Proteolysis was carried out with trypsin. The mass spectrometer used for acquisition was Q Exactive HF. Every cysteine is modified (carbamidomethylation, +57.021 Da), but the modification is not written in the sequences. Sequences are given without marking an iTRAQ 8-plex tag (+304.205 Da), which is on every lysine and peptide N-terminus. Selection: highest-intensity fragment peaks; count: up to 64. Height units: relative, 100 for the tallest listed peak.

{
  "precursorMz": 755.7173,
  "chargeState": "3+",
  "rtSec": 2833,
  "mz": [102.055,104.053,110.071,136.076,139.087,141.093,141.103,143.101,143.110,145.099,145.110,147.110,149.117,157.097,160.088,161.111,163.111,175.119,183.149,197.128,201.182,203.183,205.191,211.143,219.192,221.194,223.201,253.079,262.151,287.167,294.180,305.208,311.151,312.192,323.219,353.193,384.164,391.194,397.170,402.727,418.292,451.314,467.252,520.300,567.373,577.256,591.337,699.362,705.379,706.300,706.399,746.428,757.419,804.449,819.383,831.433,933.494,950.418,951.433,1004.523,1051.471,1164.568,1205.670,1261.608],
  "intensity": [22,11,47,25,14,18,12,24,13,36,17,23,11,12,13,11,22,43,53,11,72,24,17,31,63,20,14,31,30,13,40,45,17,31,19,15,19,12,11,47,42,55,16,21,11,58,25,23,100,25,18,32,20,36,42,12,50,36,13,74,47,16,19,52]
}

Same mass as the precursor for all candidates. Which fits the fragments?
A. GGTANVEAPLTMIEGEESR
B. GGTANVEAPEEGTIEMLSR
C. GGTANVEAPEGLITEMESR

A, that is, GGTANVEAPLTMIEGEESR.

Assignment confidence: 0.99
Fragment annotation: immonium E at 102.055, immonium M at 104.053, y(1) at 175.119, y(2) at 262.151, int PLT-H2O at 294.180, int PLT at 312.192, y(3) at 391.194, b(3) at 520.300, y(5) at 577.256, b(4) at 591.337, b(5) at 705.379, y(6) at 706.300, b(6) at 804.449, y(7) at 819.383, b(7) at 933.494, y(8) at 950.418, b(8) at 1004.523, y(9) at 1051.471, y(11) at 1261.608